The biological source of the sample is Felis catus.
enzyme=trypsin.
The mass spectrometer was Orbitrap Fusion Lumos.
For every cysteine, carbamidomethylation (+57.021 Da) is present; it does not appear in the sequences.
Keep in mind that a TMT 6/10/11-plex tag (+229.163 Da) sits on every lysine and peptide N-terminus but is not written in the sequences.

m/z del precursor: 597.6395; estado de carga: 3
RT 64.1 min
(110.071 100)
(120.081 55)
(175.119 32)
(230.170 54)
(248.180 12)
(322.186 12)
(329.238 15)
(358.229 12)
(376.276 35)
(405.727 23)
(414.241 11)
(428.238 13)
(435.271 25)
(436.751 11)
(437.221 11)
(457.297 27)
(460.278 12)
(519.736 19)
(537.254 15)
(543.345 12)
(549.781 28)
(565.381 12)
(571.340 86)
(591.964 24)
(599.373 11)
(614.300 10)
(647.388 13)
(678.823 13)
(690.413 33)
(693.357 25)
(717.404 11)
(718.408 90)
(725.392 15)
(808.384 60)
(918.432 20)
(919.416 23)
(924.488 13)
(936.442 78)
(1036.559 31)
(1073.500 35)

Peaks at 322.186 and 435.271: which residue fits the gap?
The interval measures 113.085 and matches leucine or isoleucine (L/I), residue mass 113.084.

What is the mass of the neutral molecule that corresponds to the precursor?
Taking the proton mass 1.00728 off the m/z and then multiplying by 3 gives 1789.897 Da.

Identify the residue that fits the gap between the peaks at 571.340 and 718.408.
Taking the difference yields 147.068, in agreement with phenylalanine (F), residue mass 147.068.

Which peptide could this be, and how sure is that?
* VQNFHQDEELFR	very high

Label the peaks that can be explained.
175.119  y1
322.186  y2
435.271  y3
693.357  y5
808.384  y6
936.442  y7
1073.500  y8
537.254  y8++
329.238  b1
457.297  b2
571.340  b3
718.408  b4
428.238  b5++
549.781  b7++
614.300  b8++
678.823  b9++
918.432  y7-H2O
919.416  y7-NH3
543.345  a3
690.413  a4
591.964  precursor-NH3+++
110.071  imm H
120.081  imm F
230.170  tag ion

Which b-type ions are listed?
b1, b2, b3, b4, b5, b7, b8 and b9.

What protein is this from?
phytanoyl-CoA dioxygenase (PHYH, A0ABI7XLN2), residues 121 to 132.